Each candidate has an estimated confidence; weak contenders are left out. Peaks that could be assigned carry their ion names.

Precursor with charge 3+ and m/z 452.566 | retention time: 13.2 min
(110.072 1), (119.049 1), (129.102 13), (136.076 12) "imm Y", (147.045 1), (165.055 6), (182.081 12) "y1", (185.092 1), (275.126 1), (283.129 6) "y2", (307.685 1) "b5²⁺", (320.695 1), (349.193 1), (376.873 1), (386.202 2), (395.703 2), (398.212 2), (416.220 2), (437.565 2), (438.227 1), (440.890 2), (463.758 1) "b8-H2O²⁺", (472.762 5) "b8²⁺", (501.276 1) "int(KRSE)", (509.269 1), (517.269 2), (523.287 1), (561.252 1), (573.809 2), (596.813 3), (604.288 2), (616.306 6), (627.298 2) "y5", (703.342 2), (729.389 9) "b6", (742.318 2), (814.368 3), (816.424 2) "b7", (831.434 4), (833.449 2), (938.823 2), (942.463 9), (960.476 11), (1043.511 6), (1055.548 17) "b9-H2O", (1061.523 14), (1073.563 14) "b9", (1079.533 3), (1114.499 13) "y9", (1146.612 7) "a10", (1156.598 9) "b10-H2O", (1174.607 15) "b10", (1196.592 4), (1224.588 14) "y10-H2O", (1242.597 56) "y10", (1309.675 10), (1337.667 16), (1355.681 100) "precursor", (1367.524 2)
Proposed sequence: IKRSEDSKETY
Certainty: 99%
Molecular formula: C57H94N16O22; Matched intensity: 66%; Cleavages seen: 8 of 10; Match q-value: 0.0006; Organism: Homo sapiens; Measured neutral mass: 1354.676 Da; Order not shown by the fragments: R3-E5

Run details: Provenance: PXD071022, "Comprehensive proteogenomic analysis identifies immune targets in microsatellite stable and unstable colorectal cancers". organism=Homo sapiens. Proteolytic digestion was not part of the sample preparation. The mass spectrometer used for acquisition was Orbitrap Ascend.